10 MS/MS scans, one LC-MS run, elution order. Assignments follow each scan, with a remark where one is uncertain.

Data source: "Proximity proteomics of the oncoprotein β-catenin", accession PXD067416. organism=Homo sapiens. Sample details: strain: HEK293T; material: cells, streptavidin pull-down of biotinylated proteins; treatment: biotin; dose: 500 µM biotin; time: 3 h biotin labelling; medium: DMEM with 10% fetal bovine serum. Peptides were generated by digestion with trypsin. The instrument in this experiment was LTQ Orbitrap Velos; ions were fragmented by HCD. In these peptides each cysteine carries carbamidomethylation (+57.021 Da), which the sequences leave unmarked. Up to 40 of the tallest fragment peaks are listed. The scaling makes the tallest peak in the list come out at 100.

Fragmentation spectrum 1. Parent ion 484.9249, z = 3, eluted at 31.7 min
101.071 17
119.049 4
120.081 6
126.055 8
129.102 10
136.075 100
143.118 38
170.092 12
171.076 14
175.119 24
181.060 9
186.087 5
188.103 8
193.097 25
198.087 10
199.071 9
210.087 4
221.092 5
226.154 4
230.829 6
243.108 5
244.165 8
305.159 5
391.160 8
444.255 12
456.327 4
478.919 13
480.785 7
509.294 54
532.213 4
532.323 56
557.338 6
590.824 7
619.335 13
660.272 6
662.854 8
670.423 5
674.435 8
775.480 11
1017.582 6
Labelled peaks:
- 244.165: y(2)
- 662.854: y(16)++
- 186.087: b(3)
- 243.108: b(4)
- 129.102: y(1)-H2O
- 226.154: y(2)-H2O
- 101.071: a(2)
- 478.919: precursor-H2O+++
Match: GAGGGGAGQGAGALARPK (confidence 0.60)
Measured neutral mass: 1451.753 Da

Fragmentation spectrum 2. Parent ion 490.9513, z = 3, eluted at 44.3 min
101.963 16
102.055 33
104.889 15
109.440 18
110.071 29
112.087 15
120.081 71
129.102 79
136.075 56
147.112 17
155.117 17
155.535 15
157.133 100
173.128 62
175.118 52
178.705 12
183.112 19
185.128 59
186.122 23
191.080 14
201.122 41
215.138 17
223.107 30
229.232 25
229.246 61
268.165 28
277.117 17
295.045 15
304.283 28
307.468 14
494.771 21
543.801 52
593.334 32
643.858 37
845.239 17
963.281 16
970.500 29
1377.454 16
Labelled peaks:
- 175.118: y(1)
- 543.801: y(10)++
- 593.334: y(11)++
- 643.858: y(12)++
- 185.128: b(2)
- 970.500: y(9)-NH3
- 268.165: b(3)-H2O
- 157.133: a(2)
- 102.055: imm. E
- 112.087: imm. R-NH3
Match: LATVVGENGSVLRR (confidence 0.90)
Monoisotopic mass: 1469.8314 Da | Explained intensity: 36% | Measured neutral mass: 1469.832 Da | Stretches of unproven order: L1-A2, V5-R13

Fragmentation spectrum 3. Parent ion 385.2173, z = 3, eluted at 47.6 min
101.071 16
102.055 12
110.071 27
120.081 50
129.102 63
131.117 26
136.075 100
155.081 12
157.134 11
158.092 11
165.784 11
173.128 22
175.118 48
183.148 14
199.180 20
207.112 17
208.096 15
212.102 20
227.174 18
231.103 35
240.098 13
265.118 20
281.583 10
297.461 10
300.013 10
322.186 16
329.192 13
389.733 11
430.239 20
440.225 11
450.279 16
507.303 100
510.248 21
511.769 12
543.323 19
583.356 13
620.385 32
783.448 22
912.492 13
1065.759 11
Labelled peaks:
- 175.118: y(1)
- 322.186: y(2)
- 450.279: y(3)
- 507.303: y(4)
- 620.385: y(5)
- 783.448: y(6)
- 912.492: y(7)
- 158.092: y(1)-NH3
- 511.769: y(8)-H2O++
- 101.071: imm. Q
- 102.055: imm. E
- 120.081: imm. F
- 136.075: imm. Y
Match: LQEYLGKFR (confidence 0.99)
Monoisotopic mass: 1152.6291 Da | Explained intensity: 48% | Measured neutral mass: 1152.630 Da | Stretches of unproven order: L1-Q2

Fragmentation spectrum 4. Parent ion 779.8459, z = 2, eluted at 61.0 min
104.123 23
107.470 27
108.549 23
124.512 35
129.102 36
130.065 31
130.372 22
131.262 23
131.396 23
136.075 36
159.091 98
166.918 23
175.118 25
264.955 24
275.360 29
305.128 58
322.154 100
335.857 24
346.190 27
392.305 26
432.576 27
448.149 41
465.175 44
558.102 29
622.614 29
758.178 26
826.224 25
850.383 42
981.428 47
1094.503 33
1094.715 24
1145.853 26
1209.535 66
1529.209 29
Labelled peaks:
- 850.383: y(8)
- 981.428: y(9)
- 1094.503: y(10)
- 1209.535: y(11)
- 465.175: b(3)
- 322.154: a(2)
- 136.075: imm. Y
- 159.091: imm. W
Match: WYDLMDNKDKGSS (confidence 0.90)
Monoisotopic mass: 1557.6770 Da | Explained intensity: 39% | Measured neutral mass: 1557.677 Da | Stretches of unproven order: W1-Y2, D6-S13

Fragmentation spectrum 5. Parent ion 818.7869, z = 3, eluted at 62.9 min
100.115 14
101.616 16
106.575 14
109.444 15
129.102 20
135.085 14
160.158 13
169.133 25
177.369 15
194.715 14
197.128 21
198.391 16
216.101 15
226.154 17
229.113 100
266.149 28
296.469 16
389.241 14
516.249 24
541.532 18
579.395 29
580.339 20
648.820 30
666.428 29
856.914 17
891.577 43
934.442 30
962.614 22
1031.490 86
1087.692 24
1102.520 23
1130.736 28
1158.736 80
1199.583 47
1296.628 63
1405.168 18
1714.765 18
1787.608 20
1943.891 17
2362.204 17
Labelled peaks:
- 934.442: y(8)
- 1031.490: y(9)
- 516.249: y(9)++
- 1102.520: y(10)
- 1199.583: y(11)
- 1296.628: y(12)
- 648.820: y(12)++
- 579.395: b(5)
- 666.428: b(6)
- 891.577: b(8)
- 1087.692: b(10)
- 1158.736: b(11)
- 1130.736: a(11)
- 169.133: internal PV-CO
- 197.128: internal PV
- 226.154: internal PK
- 266.149: internal APP
Match: RIPVLSPKPVAPPAPPSSSQLCR (confidence 0.90)
Monoisotopic mass: 2453.3577 Da | Explained intensity: 57% | Measured neutral mass: 2453.339 Da | Stretches of unproven order: R1-L5, P7-K8, P9-V10, P16-R23

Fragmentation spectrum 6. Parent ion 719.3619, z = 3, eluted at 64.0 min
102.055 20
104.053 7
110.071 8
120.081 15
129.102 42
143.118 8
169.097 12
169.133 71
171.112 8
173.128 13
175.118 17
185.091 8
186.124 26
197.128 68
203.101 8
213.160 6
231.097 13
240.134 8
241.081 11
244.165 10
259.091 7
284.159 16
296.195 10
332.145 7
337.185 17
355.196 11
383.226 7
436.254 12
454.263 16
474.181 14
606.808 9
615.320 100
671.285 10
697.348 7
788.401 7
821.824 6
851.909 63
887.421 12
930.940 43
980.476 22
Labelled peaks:
- 175.118: y(1)
- 615.320: y(10)++
- 851.909: y(15)++
- 887.421: y(16)++
- 930.940: y(17)++
- 980.476: y(18)++
- 197.128: b(2)
- 296.195: b(3)
- 383.226: b(4)
- 454.263: b(5)
- 606.808: y(10)-NH3++
- 436.254: b(5)-H2O
- 169.133: a(2)
- 169.097: internal AP
- 185.091: internal PS
- 284.159: internal PVS
- 355.196: internal PVSA
- 474.181: internal PSSSD
- 102.055: imm. E
Match: VPVSAPSSSDPWTGRELTNR (confidence 0.90)
Monoisotopic mass: 2155.0658 Da | Explained intensity: 69% | Measured neutral mass: 2155.064 Da | Stretches of unproven order: V1-P2, P6-D10, P11-N19

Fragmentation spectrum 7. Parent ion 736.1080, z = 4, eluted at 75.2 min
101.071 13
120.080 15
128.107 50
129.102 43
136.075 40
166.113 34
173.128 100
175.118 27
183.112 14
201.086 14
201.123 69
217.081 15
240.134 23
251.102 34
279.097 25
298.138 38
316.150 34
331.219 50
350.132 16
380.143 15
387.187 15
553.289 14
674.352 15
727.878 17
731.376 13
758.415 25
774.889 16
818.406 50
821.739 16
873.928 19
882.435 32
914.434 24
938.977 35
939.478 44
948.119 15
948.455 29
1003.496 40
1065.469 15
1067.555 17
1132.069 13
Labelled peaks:
- 175.118: y(1)
- 331.219: y(2)
- 166.113: y(2)++
- 553.289: y(10)++
- 674.352: y(12)++
- 731.376: y(13)++
- 774.889: y(14)++
- 818.406: y(15)++
- 882.435: y(16)++
- 938.977: y(17)++
- 1003.496: y(18)++
- 1067.555: y(19)++
- 1132.069: y(20)++
- 821.739: y(22)+++
- 914.434: y(24)+++
- 948.119: y(25)+++
- 201.123: b(2)
- 316.150: b(3)
- 1065.469: b(9)
- 873.928: y(16)-NH3++
- 183.112: b(2)-H2O
- 298.138: b(3)-H2O
- 173.128: a(2)
- 201.086: internal AE
- 217.081: internal TD
- 251.102: internal DY-CO
- 279.097: internal DY
- 350.132: internal DYA
- 380.143: internal TDY
- 387.187: internal EEK
- 101.071: imm. Q
- 136.075: imm. Y
- 939.478: y(17)++ 13C
- 948.455: y(25)+++ 13C
Match: VTDYAEEKEIQSSNLETAMSVIGDRR (confidence 0.99)
Monoisotopic mass: 2940.4135 Da | Explained intensity: 85% | Measured neutral mass: 2940.403 Da | Stretches of unproven order: A5-E6, L15-E16, T17-D24

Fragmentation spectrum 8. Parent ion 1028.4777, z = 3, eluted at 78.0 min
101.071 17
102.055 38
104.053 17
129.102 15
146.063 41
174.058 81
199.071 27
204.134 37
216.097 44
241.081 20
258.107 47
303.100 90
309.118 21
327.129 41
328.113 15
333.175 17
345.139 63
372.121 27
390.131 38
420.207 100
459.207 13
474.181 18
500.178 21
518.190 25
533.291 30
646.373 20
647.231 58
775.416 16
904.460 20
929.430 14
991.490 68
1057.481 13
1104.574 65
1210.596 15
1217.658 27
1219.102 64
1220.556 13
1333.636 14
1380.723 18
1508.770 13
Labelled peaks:
- 204.134: y(2)
- 333.175: y(3)
- 420.207: y(4)
- 533.291: y(5)
- 646.373: y(6)
- 775.416: y(7)
- 904.460: y(8)
- 991.490: y(9)
- 1104.574: y(10)
- 1217.658: y(11)
- 1380.723: y(12)
- 1508.770: y(13)
- 1219.102: y(22)++
- 174.058: b(1)
- 303.100: b(2)
- 390.131: b(3)
- 518.190: b(4)
- 647.231: b(5)
- 129.102: y(1)-H2O
- 1210.596: y(22)-NH3++
- 372.121: b(3)-H2O
- 500.178: b(4)-H2O
- 146.063: a(1)
- 216.097: internal SQ
- 258.107: internal QE
- 327.129: internal ESQ-H2O
- 345.139: internal ESQ
- 459.207: internal ISEE
- 474.181: internal ESQE
- 101.071: imm. Q
- 102.055: imm. E
- 104.053: imm. M
Match: [Acetyl]-MESQEPTESSQNGKQYIISEELISEGK (confidence 0.99)
Monoisotopic mass: 3082.4289 Da | Explained intensity: 90% | Measured neutral mass: 3082.411 Da | Stretches of unproven order: P6-K14, G26-K27

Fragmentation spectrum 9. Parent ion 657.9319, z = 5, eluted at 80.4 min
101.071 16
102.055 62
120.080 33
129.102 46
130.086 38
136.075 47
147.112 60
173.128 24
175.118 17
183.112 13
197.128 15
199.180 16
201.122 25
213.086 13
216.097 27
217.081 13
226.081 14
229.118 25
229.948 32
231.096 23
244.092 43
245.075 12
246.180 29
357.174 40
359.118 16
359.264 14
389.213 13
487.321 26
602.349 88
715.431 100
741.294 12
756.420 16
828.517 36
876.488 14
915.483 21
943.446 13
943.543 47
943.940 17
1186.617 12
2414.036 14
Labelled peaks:
- 147.112: y(1)
- 246.180: y(2)
- 359.264: y(3)
- 487.321: y(4)
- 602.349: y(5)
- 715.431: y(6)
- 828.517: y(7)
- 943.543: y(8)
- 1186.617: y(10)
- 217.081: b(2)
- 943.446: b(16)++
- 129.102: y(1)-H2O
- 130.086: y(1)-NH3
- 173.128: internal VT-CO
- 183.112: internal VT-H2O
- 201.122: internal VT
- 213.086: internal TE-H2O
- 216.097: internal TN
- 226.081: internal NE-H2O
- 229.118: internal DL
- 231.096: internal TE
- 244.092: internal NE
- 245.075: internal ED
- 357.174: internal LDQ
- 359.118: internal NED
- 101.071: imm. Q
- 102.055: imm. E
- 943.940: b(16)++ 13C
Match: TDKPRQEDKDDLDVTELTNEDLLDQLVK (confidence 0.90)
Monoisotopic mass: 3284.6260 Da | Explained intensity: 78% | Measured neutral mass: 3284.623 Da | Stretches of unproven order: T1-D2, K3-E16, L17-T18, N19-E20

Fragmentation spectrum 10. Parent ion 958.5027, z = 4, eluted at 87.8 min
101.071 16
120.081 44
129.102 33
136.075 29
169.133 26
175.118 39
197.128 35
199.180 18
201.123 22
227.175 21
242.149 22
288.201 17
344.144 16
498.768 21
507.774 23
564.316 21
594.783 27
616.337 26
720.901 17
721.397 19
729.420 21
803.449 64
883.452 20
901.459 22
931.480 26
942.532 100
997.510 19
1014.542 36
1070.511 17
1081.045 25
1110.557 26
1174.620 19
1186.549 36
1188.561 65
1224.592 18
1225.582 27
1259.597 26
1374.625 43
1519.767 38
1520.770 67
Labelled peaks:
- 175.118: y(1)
- 288.201: y(2)
- 942.532: y(9)
- 1174.620: y(11)
- 1081.045: y(21)++
- 242.149: internal AGL
- 101.071: imm. Q
- 120.081: imm. F
- 136.075: imm. Y
Match: ALLLQQLQGLDQFAMPPATYDTAGLTMPTATLGNLR (confidence 0.60)
Measured neutral mass: 3829.982 Da